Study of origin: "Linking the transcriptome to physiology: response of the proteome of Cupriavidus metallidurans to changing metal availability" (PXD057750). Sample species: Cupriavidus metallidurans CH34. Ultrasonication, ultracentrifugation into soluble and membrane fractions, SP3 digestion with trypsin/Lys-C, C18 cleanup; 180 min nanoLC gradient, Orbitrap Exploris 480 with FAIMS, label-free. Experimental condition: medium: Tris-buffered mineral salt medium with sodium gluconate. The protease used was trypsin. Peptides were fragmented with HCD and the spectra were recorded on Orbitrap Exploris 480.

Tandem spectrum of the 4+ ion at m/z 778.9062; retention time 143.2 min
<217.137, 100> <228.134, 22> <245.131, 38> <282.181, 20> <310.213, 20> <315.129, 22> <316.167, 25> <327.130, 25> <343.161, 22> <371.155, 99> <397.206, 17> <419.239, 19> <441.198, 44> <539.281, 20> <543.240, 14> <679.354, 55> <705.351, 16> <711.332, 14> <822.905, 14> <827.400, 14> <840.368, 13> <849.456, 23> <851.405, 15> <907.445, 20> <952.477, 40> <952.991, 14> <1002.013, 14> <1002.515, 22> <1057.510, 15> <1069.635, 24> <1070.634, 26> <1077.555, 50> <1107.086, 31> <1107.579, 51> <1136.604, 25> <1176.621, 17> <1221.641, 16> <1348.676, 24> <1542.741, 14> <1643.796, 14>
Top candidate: MIAENIDIPIVFITGHGDVPMAVSTMK[+57.0215]R
Conf.: outside chance
Explained peaks:
<217.137, 100>[a2] <228.134, 22>[NI internal] <245.131, 38>[b2] <282.181, 20>[n/a] <310.213, 20>[PIV internal] <315.129, 22>[AEN internal] <316.167, 25>[b3] <327.130, 25>[n/a] <343.161, 22>[NID internal] <371.155, 99>[n/a] <397.206, 17>[n/a] <419.239, 19>[n/a] <441.198, 44>[n/a] <539.281, 20>[y9++] <543.240, 14>[n/a] <679.354, 55>[y5] <705.351, 16>[n/a] <711.332, 14>[n/a] <822.905, 14>[n/a] <827.400, 14>[n/a] <840.368, 13>[n/a] <849.456, 23>[y7] <851.405, 15>[n/a] <907.445, 20>[n/a] <952.477, 40>[y17++] <952.991, 14>[n/a] <1002.013, 14>[y18++] <1002.515, 22>[y18++ 13C] <1057.510, 15>[n/a] <1069.635, 24>[n/a] <1070.634, 26>[n/a] <1077.555, 50>[y9] <1107.086, 31>[y20++] <1107.579, 51>[y20++ 13C] <1136.604, 25>[n/a] <1176.621, 17>[y10] <1221.641, 16>[n/a] <1348.676, 24>[y12] <1542.741, 14>[y14] <1643.796, 14>[y15]